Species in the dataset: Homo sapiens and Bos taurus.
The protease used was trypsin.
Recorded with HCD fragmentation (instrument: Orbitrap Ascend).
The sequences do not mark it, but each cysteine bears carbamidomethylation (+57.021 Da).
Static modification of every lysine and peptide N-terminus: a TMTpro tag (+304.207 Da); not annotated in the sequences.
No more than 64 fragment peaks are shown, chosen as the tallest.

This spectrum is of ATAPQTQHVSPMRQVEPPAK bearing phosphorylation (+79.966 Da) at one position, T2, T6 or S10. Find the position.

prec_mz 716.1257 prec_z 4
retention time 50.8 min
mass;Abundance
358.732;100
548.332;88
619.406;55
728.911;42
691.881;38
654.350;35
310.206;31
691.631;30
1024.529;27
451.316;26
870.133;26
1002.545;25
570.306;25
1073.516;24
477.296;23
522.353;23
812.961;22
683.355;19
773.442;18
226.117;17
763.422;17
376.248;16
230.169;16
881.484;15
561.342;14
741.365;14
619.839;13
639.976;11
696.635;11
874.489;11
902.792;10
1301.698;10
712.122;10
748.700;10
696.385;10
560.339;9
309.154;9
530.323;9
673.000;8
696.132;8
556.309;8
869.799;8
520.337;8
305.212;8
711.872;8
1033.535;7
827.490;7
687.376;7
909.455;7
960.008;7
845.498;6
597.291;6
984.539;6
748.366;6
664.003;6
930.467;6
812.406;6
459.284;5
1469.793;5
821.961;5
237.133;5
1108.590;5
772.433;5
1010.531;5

Take b8^2 at 570.306, b9^2 at 619.839 and b7 at 1002.545: this evidence fits S10 and not T6. b3 at 548.332, b8^2 at 570.306 and b7 at 1002.545 can be matched with the modification on S10, but not with it on T2. The location is S10: ATAPQTQHVS[Phospho]PMRQVEPPAK.

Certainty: 0.99
Fragment assignments:
- y1, 451.316
- y2, 522.353
- y3, 619.406
- y3^2, 310.206
- y4^2, 358.732
- y5, 845.498
- y10^2, 728.911
- y11^2, 812.406
- y13^2, 930.467
- b1, 376.248
- b2, 477.296
- b3, 548.332
- b5, 773.442
- b6, 874.489
- b7, 1002.545
- b8^2, 570.306
- b9^2, 619.839
- b13^3, 597.291
- b14^3, 639.976
- b15^3, 673.000
- b16^2, 1073.516
- b17^3, 748.366
- y5-H2O, 827.490
- y11-H3PO4^2, 763.422
- y12-H3PO4^2, 812.961
- y13-H3PO4^2, 881.484
- y17-H3PO4^2, 1108.590
- b2-H2O, 459.284
- b3-H2O, 530.323
- b7-H2O, 984.539
- b10-H3PO4^2, 654.350
- b15-H3PO4^2, 960.008
- b16-H3PO4^2, 1024.529
- a3, 520.337
- parent-H3PO4^4, 691.631
- parent-NH3^4, 711.872
- internal PQ, 226.117
- internal HV, 237.133
- internal PMRQVE, 741.365
- whole tag, 305.212
- parent-H3PO4^4 iso1, 691.881
- parent-NH3^4 iso1, 712.122
- b17^3 iso1, 748.700